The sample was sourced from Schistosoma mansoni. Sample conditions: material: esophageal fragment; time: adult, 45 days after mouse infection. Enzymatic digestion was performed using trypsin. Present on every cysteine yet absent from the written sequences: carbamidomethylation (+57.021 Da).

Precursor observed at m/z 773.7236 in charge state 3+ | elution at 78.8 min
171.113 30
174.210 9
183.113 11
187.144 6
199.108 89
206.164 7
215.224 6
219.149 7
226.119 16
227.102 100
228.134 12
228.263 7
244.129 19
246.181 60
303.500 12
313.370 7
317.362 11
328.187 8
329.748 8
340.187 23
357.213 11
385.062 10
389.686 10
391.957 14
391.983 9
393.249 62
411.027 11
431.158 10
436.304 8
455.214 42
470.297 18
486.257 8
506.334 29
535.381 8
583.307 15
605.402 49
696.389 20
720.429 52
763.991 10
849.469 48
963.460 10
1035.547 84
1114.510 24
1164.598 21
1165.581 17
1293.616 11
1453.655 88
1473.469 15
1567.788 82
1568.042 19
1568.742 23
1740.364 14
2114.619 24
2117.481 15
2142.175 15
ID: VAPELDKICEEWEDVLFVK, 99%
Modifications: only the fixed ones; Formula: C106H163N23O33S; Monoisotopic mass: 2318.1504 Da; Share of listed intensity explained: 50%; Bond coverage: 10 of 18; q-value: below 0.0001; Protein: Thioredoxin (Trx-2, Q6B963); Position in protein: 37-55; Protein's organism: Schistosoma mansoni; Order not shown by the fragments: V1-A2, P3-I8, C9-E10, V18-K19
Labelled peaks:
b2	171.113
y2	246.181
internal DVL	328.187
internal PEL	340.187
internal LDK	357.213
y3	393.249
internal WED	431.158
internal PELD	455.214
internal LDKI	470.297
internal ELDK	486.257
y4	506.334
internal PELDK	583.307
y5	605.402
internal PELDKI	696.389
y6	720.429
y7	849.469
y8	1035.547
y9	1164.598
y11	1453.655